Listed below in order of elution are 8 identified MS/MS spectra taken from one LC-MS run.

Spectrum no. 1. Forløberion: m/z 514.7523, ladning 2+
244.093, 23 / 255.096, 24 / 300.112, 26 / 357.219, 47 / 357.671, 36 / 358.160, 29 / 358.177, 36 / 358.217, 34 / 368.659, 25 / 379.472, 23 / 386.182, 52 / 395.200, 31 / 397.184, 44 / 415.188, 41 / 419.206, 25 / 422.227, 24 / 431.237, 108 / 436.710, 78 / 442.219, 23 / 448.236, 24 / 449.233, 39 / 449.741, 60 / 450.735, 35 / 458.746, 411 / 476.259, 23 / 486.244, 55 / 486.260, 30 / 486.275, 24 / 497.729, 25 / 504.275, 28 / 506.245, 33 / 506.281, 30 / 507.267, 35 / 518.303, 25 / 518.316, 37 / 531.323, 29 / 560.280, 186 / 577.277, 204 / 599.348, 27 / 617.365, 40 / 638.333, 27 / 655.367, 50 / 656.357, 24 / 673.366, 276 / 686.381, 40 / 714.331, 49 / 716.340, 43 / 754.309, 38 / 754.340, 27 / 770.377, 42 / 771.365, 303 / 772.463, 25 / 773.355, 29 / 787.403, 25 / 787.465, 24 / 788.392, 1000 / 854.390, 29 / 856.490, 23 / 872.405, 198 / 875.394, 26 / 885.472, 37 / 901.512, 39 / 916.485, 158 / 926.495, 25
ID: GVTGHEIC(+57.02)R
How sure: 99%
Monoisotopic mass: 1027.4869 Da | Precursor neutral mass: 1027.490 Da
Fragment annotation:
| m/z | ion |
|---|---|
| 357.671 | y5 2+ |
| 386.182 | y6 2+ |
| 436.710 | y7 2+ |
| 448.236 | y3 |
| 486.244 | y8 2+ |
| 506.245 | precursor-NH3 2+ |
| 577.277 | y4 |
| 714.331 | y5 |
| 754.340 | y6-NH3 |
| 771.365 | y6 |
| 854.390 | b8 |
| 872.405 | y7 |

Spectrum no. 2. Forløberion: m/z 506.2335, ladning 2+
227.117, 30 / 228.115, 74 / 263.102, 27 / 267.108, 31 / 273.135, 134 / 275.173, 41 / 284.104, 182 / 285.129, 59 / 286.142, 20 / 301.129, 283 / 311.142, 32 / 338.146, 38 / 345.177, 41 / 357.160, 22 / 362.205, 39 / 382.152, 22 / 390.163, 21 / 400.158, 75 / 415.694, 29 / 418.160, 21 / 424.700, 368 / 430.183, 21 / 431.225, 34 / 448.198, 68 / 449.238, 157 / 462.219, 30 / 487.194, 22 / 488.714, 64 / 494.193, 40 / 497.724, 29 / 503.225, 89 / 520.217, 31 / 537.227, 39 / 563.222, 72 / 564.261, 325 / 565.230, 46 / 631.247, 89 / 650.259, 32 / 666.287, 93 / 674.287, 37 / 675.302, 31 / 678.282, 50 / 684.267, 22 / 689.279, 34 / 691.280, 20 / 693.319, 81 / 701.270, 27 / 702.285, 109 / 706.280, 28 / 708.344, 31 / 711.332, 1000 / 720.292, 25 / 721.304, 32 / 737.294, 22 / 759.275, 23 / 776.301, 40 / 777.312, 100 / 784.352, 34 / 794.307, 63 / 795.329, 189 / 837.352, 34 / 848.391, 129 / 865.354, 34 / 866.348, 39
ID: YHFDSSGAK
How sure: 99%
Monoisotopic mass: 1010.4458 Da | Precursor neutral mass: 1010.452 Da
Fragment annotation:
| m/z | ion |
|---|---|
| 263.102 | internal FD |
| 273.135 | a2 |
| 275.173 | y3 |
| 301.129 | b2 |
| 345.177 | y4-NH3 |
| 362.205 | y4 |
| 415.694 | y8-H2O 2+ |
| 424.700 | y8 2+ |
| 430.183 | b3-H2O |
| 431.225 | y5-H2O |
| 448.198 | b3 |
| 449.238 | y5 |
| 487.194 | internal HFDS |
| 497.724 | precursor-NH3 2+ |
| 563.222 | b4 |
| 564.261 | y6 |
| 650.259 | b5 |
| 693.319 | y7-H2O |
| 711.332 | y7 |
| 737.294 | b6 |
| 776.301 | b7-H2O |
| 794.307 | b7 |
| 837.352 | a8 |
| 848.391 | y8 |
| 865.354 | b8 |

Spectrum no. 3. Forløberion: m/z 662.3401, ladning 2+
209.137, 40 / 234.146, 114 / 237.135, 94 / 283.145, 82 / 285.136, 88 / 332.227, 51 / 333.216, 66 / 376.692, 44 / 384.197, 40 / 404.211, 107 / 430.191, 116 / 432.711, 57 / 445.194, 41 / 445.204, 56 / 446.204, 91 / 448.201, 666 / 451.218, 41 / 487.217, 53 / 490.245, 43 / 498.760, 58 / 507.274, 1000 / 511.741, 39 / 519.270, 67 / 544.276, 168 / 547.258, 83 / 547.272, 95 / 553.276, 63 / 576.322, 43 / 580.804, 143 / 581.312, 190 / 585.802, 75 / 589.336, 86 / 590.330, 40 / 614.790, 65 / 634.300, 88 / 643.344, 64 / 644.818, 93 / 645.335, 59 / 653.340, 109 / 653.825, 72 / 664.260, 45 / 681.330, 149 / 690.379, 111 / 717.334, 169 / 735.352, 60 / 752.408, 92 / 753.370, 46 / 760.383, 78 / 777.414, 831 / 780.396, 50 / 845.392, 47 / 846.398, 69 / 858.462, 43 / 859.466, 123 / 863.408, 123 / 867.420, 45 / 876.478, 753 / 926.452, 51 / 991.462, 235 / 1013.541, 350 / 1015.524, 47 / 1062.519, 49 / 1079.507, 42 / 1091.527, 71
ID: YFHVSTQQVSK
How sure: 99%
Monoisotopic mass: 1322.6619 Da | Precursor neutral mass: 1322.666 Da
Fragment annotation:
| m/z | ion |
|---|---|
| 234.146 | y2 |
| 237.135 | internal HV |
| 283.145 | a2 |
| 285.136 | internal FH |
| 333.216 | y3 |
| 430.191 | b3-H2O |
| 445.204 | internal STQQ |
| 448.201 | b3 |
| 498.760 | y9-NH3 2+ |
| 507.274 | y9 2+ |
| 519.270 | a4 |
| 547.272 | b4 |
| 580.804 | y10 2+ |
| 589.336 | y5 |
| 634.300 | b5 |
| 653.340 | precursor-H2O 2+ |
| 653.825 | precursor-NH3 2+ |
| 690.379 | y6 |
| 717.334 | b6-H2O |
| 735.352 | b6 |
| 760.383 | y7-NH3 |
| 777.414 | y7 |
| 845.392 | b7-H2O |
| 858.462 | y8-H2O |
| 859.466 | y8-NH3 |
| 863.408 | b7 |
| 876.478 | y8 |
| 991.462 | b8 |
| 1013.541 | y9 |

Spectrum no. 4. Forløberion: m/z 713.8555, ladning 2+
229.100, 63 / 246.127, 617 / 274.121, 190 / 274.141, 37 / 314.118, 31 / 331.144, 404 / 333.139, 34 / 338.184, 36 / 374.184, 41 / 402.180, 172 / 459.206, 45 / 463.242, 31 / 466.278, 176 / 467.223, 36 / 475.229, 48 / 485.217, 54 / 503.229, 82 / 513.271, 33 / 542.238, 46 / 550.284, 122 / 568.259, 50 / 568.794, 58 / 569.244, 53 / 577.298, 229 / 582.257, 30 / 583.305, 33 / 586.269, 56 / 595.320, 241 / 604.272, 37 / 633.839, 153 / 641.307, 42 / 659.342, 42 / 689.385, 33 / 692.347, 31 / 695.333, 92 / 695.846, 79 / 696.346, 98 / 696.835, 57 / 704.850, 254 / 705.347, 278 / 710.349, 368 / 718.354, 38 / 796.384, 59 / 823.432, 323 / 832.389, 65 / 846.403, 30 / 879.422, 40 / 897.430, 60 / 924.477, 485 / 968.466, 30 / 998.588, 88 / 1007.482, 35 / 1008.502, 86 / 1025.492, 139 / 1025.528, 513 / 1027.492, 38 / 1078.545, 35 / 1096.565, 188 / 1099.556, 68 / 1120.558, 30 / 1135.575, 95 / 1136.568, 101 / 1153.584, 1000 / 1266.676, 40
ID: C(+57.02)IGATTLDEYRK
How sure: 99%
Monoisotopic mass: 1425.6922 Da | Precursor neutral mass: 1425.696 Da
Fragment annotation:
| m/z | ion |
|---|---|
| 246.127 | a2 |
| 274.121 | b2 |
| 274.141 | internal ATT |
| 331.144 | b3 |
| 374.184 | a4 |
| 402.180 | b4 |
| 459.206 | internal TLDE |
| 466.278 | y3 |
| 485.217 | b5-H2O |
| 503.229 | b5 |
| 513.271 | y8 2+ |
| 577.298 | y10 2+ |
| 586.269 | b6-H2O |
| 595.320 | y4 |
| 604.272 | b6 |
| 633.839 | y11 2+ |
| 704.850 | precursor-H2O 2+ |
| 705.347 | precursor-NH3 2+ |
| 710.349 | y5 |
| 823.432 | y6 |
| 832.389 | b8 |
| 924.477 | y7 |
| 1008.502 | y8-NH3 |
| 1025.528 | y8 |
| 1078.545 | y9-H2O |
| 1096.565 | y9 |
| 1135.575 | y10-H2O |
| 1136.568 | y10-NH3 |
| 1153.584 | y10 |
| 1266.676 | y11 |

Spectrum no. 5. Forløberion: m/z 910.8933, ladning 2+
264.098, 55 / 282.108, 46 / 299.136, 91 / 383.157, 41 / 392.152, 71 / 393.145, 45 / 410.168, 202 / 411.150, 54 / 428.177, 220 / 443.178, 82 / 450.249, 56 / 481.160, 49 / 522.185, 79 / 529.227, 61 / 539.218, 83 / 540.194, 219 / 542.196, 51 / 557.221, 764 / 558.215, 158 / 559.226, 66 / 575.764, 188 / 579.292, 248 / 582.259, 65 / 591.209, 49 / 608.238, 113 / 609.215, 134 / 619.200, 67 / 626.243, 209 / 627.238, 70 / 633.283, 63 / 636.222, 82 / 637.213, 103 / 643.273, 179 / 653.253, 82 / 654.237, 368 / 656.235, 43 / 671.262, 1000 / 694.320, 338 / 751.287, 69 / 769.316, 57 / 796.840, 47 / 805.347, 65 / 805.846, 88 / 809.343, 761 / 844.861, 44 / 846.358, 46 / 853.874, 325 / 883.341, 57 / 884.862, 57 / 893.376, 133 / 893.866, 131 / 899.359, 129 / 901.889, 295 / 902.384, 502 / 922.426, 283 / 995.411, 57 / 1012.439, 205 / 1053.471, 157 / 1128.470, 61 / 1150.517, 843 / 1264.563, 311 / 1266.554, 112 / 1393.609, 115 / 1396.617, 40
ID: NPSEENPMIDDEQFR
How sure: 99%
Monoisotopic mass: 1819.7683 Da | Precursor neutral mass: 1819.772 Da
Fragment annotation:
| m/z | ion |
|---|---|
| 282.108 | b3-NH3 |
| 299.136 | b3 |
| 410.168 | b4-H2O |
| 411.150 | b4-NH3 |
| 428.177 | b4 |
| 443.178 | internal PSEE |
| 450.249 | y3 |
| 529.227 | a5 |
| 539.218 | b5-H2O |
| 540.194 | b5-NH3 |
| 557.221 | b5 |
| 575.764 | y9 2+ |
| 579.292 | y4 |
| 643.273 | a6 |
| 653.253 | b6-H2O |
| 654.237 | b6-NH3 |
| 671.262 | b6 |
| 694.320 | y5 |
| 751.287 | b7-NH3 |
| 796.840 | y13-NH3 2+ |
| 805.347 | y13 2+ |
| 805.846 | y13 2+ iso1 |
| 809.343 | y6 |
| 844.861 | y14-H2O 2+ |
| 853.874 | y14 2+ |
| 899.359 | b8 |
| 901.889 | precursor-H2O 2+ |
| 902.384 | precursor-NH3 2+ |
| 922.426 | y7 |
| 995.411 | b9-NH3 |
| 1012.439 | b9 |
| 1053.471 | y8 |
| 1150.517 | y9 |
| 1264.563 | y10 |
| 1393.609 | y11 |

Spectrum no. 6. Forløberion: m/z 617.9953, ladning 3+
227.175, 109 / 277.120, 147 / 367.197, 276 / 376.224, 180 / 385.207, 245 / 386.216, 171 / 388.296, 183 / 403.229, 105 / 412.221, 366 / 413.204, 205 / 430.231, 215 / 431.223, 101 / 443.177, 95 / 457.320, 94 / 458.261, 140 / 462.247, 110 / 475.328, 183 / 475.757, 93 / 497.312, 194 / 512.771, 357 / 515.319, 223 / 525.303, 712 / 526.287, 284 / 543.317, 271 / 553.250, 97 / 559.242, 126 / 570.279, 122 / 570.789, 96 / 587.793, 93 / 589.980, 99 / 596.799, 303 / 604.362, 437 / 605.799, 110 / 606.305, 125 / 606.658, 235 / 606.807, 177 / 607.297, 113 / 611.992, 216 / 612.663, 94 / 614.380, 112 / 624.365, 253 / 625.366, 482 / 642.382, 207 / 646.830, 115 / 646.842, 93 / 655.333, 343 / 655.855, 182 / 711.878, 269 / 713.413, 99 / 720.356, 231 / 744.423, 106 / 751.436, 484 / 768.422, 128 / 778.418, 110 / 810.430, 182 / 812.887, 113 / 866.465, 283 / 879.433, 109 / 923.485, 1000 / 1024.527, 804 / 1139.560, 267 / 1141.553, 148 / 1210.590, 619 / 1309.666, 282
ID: QSTIIVADTGDFESLKK
How sure: 99%
Monoisotopic mass: 1850.9626 Da | Precursor neutral mass: 1850.964 Da
Fragment annotation:
| m/z | ion |
|---|---|
| 227.175 | internal II |
| 277.120 | internal FE |
| 376.224 | y6 2+ |
| 388.296 | y3 |
| 412.221 | b4-H2O |
| 413.204 | b4-NH3 |
| 430.231 | b4 |
| 457.320 | y4-H2O |
| 458.261 | internal ESLK |
| 462.247 | y8 2+ |
| 475.328 | y4 |
| 512.771 | y9 2+ |
| 515.319 | a5 |
| 525.303 | b5-H2O |
| 526.287 | b5-NH3 |
| 543.317 | b5 |
| 570.279 | y10 2+ |
| 596.799 | y11-H2O 2+ |
| 604.362 | y5 |
| 605.799 | y11 2+ |
| 606.305 | y11 2+ iso1 |
| 606.807 | y11 2+ iso2 |
| 611.992 | precursor-H2O 3+ |
| 624.365 | b6-H2O |
| 625.366 | b6-NH3 |
| 642.382 | b6 |
| 646.830 | y12-NH3 2+ |
| 655.333 | y12 2+ |
| 711.878 | y13 2+ |
| 713.413 | b7 |
| 751.436 | y6 |
| 768.422 | y14 2+ |
| 810.430 | b8-H2O |
| 866.465 | y7 |
| 923.485 | y8 |
| 1024.527 | y9 |
| 1139.560 | y10 |
| 1210.590 | y11 |
| 1309.666 | y12 |

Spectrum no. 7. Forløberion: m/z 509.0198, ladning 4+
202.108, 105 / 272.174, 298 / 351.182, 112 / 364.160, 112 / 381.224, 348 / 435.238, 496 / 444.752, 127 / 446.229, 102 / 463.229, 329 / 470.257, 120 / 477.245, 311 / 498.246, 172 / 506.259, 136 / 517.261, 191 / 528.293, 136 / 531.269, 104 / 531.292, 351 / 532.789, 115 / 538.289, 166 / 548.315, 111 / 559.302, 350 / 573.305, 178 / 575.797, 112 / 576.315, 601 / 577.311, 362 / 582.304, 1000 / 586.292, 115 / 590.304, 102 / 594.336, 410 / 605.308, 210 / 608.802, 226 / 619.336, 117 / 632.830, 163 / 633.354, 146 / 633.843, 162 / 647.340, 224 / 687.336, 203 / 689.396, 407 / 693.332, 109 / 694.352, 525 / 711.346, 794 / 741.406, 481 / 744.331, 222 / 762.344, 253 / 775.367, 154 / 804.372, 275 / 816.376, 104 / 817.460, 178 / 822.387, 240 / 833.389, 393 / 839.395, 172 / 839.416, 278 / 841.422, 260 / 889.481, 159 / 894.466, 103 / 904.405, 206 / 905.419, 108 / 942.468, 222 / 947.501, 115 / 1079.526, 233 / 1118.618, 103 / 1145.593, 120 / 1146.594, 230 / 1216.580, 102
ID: LKEVDRFDAAFFNVHPK
How sure: 90%
Monoisotopic mass: 2032.0530 Da | Precursor neutral mass: 2032.050 Da
Fragment annotation:
| m/z | ion |
|---|---|
| 381.224 | y3 |
| 444.752 | b7 2+ |
| 573.305 | b10 2+ |
| 577.311 | y5-NH3 |
| 594.336 | y5 |
| 741.406 | y6 |
| 1145.593 | b10 |

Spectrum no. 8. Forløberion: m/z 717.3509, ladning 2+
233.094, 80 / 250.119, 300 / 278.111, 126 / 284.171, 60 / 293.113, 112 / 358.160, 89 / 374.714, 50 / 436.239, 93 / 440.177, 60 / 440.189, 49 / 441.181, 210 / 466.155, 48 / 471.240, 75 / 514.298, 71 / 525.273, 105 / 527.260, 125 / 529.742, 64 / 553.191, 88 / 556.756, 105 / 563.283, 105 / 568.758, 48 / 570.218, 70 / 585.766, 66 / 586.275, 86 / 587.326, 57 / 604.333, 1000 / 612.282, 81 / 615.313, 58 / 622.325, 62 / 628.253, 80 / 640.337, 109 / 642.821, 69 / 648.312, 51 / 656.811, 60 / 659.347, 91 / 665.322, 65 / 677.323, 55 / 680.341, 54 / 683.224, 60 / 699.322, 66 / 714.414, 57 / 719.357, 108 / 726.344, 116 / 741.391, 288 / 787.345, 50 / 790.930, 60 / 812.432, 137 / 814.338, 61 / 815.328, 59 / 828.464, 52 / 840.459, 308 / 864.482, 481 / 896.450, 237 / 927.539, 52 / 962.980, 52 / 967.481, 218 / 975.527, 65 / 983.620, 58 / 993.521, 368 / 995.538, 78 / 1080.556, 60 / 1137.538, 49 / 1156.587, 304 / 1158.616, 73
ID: NYYEFLPATSTK
How sure: 90%
Monoisotopic mass: 1432.6874 Da | Precursor neutral mass: 1432.687 Da
Fragment annotation:
| m/z | ion |
|---|---|
| 250.119 | a2 |
| 278.111 | b2 |
| 293.113 | internal YE |
| 436.239 | y4 |
| 441.181 | b3 |
| 553.191 | b4-NH3 |
| 570.218 | b4 |
| 604.333 | y6 |
| 864.482 | y8 |
| 975.527 | y9-H2O |
| 993.521 | y9 |
| 1156.587 | y10 |

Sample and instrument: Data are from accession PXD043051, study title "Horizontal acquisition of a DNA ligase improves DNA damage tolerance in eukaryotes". Source organism: Adineta vaga. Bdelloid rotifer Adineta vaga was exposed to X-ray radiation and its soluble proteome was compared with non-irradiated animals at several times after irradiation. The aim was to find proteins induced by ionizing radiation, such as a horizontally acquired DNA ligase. Recorded for this sample: material: whole animal soluble protein extract. The digestion used trypsin. What were the spectra measured on? timsTOF Pro.